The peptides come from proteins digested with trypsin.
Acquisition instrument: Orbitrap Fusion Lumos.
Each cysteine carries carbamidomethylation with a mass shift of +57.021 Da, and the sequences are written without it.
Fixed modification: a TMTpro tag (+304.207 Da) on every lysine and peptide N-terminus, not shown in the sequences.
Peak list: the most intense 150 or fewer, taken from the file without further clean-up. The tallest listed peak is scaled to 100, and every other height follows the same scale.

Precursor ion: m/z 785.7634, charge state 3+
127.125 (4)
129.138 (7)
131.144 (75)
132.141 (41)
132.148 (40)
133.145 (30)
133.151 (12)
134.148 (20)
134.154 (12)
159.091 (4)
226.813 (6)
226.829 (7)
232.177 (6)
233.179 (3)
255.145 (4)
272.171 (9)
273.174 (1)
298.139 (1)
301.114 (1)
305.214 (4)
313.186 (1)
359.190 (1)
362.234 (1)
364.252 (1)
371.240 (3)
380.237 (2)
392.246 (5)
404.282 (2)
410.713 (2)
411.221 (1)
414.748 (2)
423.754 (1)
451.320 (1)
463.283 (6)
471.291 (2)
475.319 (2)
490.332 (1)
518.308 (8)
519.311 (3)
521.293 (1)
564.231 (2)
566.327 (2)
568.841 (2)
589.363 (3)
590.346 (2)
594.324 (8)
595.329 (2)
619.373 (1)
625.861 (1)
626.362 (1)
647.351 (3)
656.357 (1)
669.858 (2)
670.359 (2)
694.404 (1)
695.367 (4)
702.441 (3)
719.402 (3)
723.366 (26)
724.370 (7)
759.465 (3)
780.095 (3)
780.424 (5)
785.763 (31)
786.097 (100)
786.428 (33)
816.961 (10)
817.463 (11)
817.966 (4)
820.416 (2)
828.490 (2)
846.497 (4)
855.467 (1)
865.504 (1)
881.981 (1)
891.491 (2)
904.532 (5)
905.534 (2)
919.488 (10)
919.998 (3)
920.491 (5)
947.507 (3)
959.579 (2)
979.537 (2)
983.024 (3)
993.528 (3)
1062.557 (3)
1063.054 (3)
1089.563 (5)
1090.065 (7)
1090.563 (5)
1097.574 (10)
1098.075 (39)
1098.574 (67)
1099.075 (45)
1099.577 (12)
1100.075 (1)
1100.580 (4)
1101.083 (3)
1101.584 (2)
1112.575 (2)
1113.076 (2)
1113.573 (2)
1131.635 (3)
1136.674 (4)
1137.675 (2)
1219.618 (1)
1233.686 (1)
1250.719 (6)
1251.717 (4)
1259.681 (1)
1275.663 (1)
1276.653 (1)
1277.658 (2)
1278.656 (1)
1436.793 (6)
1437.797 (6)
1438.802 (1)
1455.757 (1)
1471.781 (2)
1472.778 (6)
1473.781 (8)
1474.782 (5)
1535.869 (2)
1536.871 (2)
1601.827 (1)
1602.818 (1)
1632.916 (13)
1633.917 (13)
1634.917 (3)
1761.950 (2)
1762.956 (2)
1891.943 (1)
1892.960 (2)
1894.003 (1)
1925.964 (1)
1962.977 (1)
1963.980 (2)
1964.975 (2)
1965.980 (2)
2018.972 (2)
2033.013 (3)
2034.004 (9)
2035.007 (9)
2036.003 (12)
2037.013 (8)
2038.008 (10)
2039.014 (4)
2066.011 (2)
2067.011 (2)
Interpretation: SAMEPVWNGKEFVPR (0.99)
Chemical formula: C95[13C]14H169N23[15N]4O28S | Calculated monoisotopic mass: 2354.2702 Da | Error: -0.8 ppm | Matched intensity: 47% | Measured neutral mass: 2354.268 Da
Fragment ions: 127.13 -> reporter | 129.14 -> reporter | 131.14 -> reporter | 132.14 -> reporter | 132.15 -> reporter | 133.15 -> reporter | 133.15 -> reporter | 134.15 -> reporter | 134.15 -> reporter | 159.09 -> imm(W) | 255.15 -> y(2)-NH3 | 272.17 -> y(2) | 273.17 -> y(2) isotope | 305.21 -> cleaved tag | 364.25 -> a(1) | 371.24 -> y(3) | 392.25 -> b(1) | 463.28 -> b(2) | 518.31 -> y(4) | 519.31 -> y(4) isotope | 566.33 -> a(3) | 568.84 -> y(7)^2 | 594.32 -> b(3) | 595.33 -> b(3) isotope | 619.37 -> internal-GKE | 625.86 -> y(8)^2 | 626.36 -> y(8)^2 isotope | 647.35 -> y(5) | 695.37 -> a(4) | 723.37 -> b(4) | 724.37 -> b(4) isotope | 780.10 -> precursor-NH3^3 | 780.42 -> precursor-NH3^3 isotope | 785.76 -> precursor^3 | 816.96 -> y(11)^2 | 817.46 -> y(11)^2 isotope | 817.97 -> y(11)^2 2nd isotope | 820.42 -> b(5) | 891.49 -> a(6) | 919.49 -> b(6) | 920.49 -> b(6) isotope | 1136.67 -> y(7) | 1137.68 -> y(7) isotope | 1219.62 -> b(8) | 1233.69 -> y(8)-NH3 | 1250.72 -> y(8) | 1251.72 -> y(8) isotope | 1436.79 -> y(9) | 1437.80 -> y(9) isotope | 1438.80 -> y(9) 2nd isotope | 1535.87 -> y(10) | 1536.87 -> y(10) isotope | 1632.92 -> y(11) | 1633.92 -> y(11) isotope | 1634.92 -> y(11) 2nd isotope | 1761.95 -> y(12) | 1762.96 -> y(12) isotope